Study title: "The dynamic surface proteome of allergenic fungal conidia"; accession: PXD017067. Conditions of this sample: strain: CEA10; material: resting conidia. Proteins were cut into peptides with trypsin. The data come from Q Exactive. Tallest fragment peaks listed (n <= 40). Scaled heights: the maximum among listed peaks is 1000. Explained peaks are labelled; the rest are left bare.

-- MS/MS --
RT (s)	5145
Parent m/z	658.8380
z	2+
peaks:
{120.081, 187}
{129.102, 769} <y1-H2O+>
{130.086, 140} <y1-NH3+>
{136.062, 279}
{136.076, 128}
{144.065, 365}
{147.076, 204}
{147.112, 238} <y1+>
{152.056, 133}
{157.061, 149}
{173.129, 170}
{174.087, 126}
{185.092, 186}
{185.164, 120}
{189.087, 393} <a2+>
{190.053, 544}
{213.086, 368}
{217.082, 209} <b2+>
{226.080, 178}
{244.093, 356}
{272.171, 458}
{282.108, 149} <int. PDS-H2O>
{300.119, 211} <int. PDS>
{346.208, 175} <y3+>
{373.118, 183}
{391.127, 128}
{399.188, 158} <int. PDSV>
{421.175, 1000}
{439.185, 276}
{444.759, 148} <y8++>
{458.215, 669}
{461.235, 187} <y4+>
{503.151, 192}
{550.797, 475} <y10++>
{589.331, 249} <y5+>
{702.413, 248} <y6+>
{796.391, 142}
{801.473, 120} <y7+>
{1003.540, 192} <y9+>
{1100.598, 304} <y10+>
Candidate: DTPDSVIKDAQK
Confidence: 0.99
Runners-up: none
Modifications: none | Molecular formula: C55H93N15O22 | Calculated monoisotopic mass: 1315.6620 Da | Share of listed intensity explained: 40% | Cleavages seen: 9 of 11 | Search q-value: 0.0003 | Protein match: Uncharacterized protein (AFUA_1G07500, Q4WJ24) | Precursor neutral mass: 1315.661 Da | Order not fixed by the main ion series: D1-T2, A10-Q11